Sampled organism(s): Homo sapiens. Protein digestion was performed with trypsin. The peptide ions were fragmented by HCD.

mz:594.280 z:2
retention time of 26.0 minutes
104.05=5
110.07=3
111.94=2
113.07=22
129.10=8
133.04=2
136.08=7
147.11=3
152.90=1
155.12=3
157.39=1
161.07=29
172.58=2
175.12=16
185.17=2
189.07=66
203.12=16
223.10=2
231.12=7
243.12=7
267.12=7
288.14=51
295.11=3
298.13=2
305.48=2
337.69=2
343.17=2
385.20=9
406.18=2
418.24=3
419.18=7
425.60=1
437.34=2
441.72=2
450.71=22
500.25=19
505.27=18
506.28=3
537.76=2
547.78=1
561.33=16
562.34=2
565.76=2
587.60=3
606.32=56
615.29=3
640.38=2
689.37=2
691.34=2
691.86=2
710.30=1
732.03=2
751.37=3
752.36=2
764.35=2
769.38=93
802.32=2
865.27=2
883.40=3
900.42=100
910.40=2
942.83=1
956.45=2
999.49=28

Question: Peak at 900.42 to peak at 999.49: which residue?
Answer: A residue mass of 99.07, that of valine (V), matches the observed gap of 99.07.

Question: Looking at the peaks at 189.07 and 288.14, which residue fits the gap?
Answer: The two peaks differ by 99.07; this matches valine (V), residue mass 99.07.

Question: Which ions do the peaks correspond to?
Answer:
  175.12 y1
  418.24 y3
  505.27 y4
  606.32 y5
  769.38 y6
  385.20 y6++
  900.42 y7
  450.71 y7++
  999.49 y8
  500.25 y8++
  189.07 b2
  288.14 b3
  419.18 b4
  751.37 y6-H2O
  883.40 y7-NH3
  161.07 a2
  203.12 int(MV-CO)
  231.12 int(MV)
  267.12 int(MY-CO)
  295.11 int(MY)
  104.05 imm(M)
  136.08 imm(Y)

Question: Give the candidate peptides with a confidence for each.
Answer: {"GMVMYTSKDR": "high, 99%"}

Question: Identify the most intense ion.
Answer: The signal at m/z 900.42 is annotated y7: the last 7 residues (MYTSKDR), charge 1+.

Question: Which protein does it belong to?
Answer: Pancreatic adenocarcinoma up-regulated factor (ZG16B, Q96DA0), residues 96 to 105.

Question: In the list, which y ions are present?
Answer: y1, y3, y4, y5, y6, y7 and y8.